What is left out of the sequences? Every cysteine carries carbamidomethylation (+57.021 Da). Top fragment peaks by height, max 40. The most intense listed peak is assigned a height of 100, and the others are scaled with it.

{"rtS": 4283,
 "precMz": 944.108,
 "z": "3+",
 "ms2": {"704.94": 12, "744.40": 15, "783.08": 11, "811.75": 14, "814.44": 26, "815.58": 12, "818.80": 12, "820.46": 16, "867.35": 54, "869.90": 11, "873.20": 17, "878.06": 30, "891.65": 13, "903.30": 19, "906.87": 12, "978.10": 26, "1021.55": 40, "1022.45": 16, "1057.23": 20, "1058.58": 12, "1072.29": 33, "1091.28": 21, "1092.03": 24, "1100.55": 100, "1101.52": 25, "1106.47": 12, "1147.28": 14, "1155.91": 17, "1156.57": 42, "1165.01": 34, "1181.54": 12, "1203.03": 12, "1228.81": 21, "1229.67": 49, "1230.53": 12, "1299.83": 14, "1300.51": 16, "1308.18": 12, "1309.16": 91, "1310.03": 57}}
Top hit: NVCEQGTSTVDQNFGK[+8.0142]QDATVQTER[+10.0083] [very likely, 90%]
PTMs: a heavy SILAC label on K16 and a heavy SILAC label on R25; Monoisotopic mass: 2829.2954 Da; Share of listed intensity explained: 42%; Cleavages seen: 9 of 24; Source protein: TP53-binding protein 1 (TP53BP1, Q12888); Position in protein: 1176-1200; Precursor neutral mass: 2829.302 Da; Stretches of unproven order: N1-V2, C3-E4, T9-V10, Q12-D18, A19-R25
Fragment ions:
814.44 y7
815.58 y7 iso1
820.46 y14++
873.20 y23+++
878.06 y15++
978.10 y17++
1021.55 y18++
1072.29 y19++
1100.55 y20++
1165.01 y21++
1309.16 y23++

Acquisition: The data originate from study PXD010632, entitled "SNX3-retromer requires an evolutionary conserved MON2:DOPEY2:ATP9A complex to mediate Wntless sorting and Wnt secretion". Species of origin: Homo sapiens. Digest: trypsin. Mass spectrometer LTQ Orbitrap Velos, fragmentation CID. Fragment m/z values are accurate only to about 0.5.